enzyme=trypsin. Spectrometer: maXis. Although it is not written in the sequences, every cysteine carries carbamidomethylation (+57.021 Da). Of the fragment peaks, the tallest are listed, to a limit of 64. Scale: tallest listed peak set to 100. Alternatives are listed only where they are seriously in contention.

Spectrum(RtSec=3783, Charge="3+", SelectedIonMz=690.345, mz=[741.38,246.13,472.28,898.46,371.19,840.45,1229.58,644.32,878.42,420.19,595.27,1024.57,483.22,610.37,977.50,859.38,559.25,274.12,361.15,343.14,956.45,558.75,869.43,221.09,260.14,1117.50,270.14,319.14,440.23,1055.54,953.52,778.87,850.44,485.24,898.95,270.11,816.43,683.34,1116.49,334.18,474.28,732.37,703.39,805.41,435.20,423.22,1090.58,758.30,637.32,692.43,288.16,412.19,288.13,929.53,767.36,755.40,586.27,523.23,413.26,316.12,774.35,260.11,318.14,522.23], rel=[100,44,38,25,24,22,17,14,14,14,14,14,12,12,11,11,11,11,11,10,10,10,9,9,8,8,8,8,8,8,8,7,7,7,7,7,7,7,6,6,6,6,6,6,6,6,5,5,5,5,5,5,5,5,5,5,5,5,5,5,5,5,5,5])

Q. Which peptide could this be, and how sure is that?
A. CLSVFDHWAIVPGDPLDK (confidence 99%)

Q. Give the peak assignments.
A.
m/z 472.28: y4
m/z 644.32: y6
m/z 741.38: y7
m/z 371.19: y7^2
m/z 840.45: y8
m/z 953.52: y9
m/z 1024.57: y10
m/z 805.41: y14^2
m/z 274.12: b2
m/z 361.15: b3
m/z 859.38: b7
m/z 523.23: b8^2
m/z 1116.49: b9
m/z 558.75: b9^2
m/z 1229.58: b10
m/z 343.14: b3-H2O
m/z 246.13: a2
m/z 270.11: int PGD
m/z 334.18: int SVF
m/z 595.27: int PGDPLD
m/z 559.25: b9^2+i
m/z 1117.50: b9+i

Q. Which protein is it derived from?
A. 110 kDa U5 small nuclear ribonucleoprotein component CLO (CLO, Q9LNC5), residues 911 to 928 (not unique: other genes encoding it, 9).

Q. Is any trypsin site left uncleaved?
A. It has none.

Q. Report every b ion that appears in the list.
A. b2, b3, b7, b8, b9 and b10.